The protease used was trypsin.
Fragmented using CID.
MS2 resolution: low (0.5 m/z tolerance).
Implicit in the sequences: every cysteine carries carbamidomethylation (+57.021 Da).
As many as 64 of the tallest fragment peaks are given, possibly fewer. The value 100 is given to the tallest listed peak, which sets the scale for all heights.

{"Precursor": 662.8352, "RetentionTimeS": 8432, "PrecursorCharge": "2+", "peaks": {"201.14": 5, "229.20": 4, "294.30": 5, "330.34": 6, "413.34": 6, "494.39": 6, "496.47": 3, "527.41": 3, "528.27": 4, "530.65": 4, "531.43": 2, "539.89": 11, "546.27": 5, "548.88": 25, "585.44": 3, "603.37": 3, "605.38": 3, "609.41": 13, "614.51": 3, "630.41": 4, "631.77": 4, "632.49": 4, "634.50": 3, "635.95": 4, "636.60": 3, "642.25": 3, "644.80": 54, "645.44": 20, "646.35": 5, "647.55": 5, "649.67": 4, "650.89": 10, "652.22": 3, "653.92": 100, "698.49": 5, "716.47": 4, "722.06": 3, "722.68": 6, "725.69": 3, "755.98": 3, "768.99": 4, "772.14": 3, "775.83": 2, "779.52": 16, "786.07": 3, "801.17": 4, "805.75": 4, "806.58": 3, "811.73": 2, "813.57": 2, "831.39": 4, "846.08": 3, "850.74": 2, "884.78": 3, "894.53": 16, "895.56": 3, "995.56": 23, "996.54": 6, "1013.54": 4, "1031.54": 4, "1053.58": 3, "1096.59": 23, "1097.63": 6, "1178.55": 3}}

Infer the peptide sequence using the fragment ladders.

The neutral mass of the precursor (m/z 662.8352, 2+) is 1323.656 Da.

Reading the y ions from the C-terminus, with water plus a proton (19.018) as the start:
y2 294.30: +275.28 = a gap, perhaps C(+57.02) + D, or F + K/Q, or K/Q + M(+15.99)
y4 494.39: +200.09 = a gap, perhaps A + E, or L/I + S, or T + V
y5 609.41: +115.02 = D
y7 779.52: +170.11 = a gap, perhaps A + V, or G + L/I
y8 894.53: +115.01 = D
y9 995.56: +101.03 = T
y10 1096.59: +101.03 = T
What is left from the last y ion to MH+: 228.07 = a gap, perhaps D + L/I, or E + V, or M + P, or N + N

b series, N-terminal residue first, counted from a proton (1.007):
b2 229.20: +228.19 = a gap, perhaps D + L/I, or E + V, or M + P, or N + N
b3 330.34: +101.14 = T
b5 546.27: +215.93 = a gap, perhaps D + T, or E + S
b6 603.37: +57.10 = G
b7 716.47: +113.10 = L/I
b8 831.39: +114.92 = D
b10 1031.54: +200.15 = a gap, perhaps A + E, or L/I + S, or T + V
b11 1178.55: +147.01 = F
Delta (MH+ - H2O - last b): 128.10 = K/Q

These singly charged ions give only part of the sequence: <228.19>TTDGLD<200.15>F(K/Q). Leu and Ile weigh the same, so both are written L.

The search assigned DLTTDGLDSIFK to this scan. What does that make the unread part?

228.19: DL, 228.111 by calculation
200.15: SI, 200.116 by calculation
Total: 1323.656 Da calculated, 1323.656 Da from the precursor.

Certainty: firm
Marked peaks:
mz,ion
294.30,y2
494.39,y4
609.41,y5
779.52,y7
894.53,y8
995.56,y9
1096.59,y10
548.88,y10(2+)
605.38,y11(2+)
229.20,b2
330.34,b3
546.27,b5
603.37,b6
716.47,b7
831.39,b8
1031.54,b10
1178.55,b11
539.89,y10-18(2+)
413.34,b4-18
528.27,b5-18
698.49,b7-18
1013.54,b10-18
201.14,a2
653.92,parent-18(2+)
895.56,y8+i
996.54,y9+i
1097.63,y10+i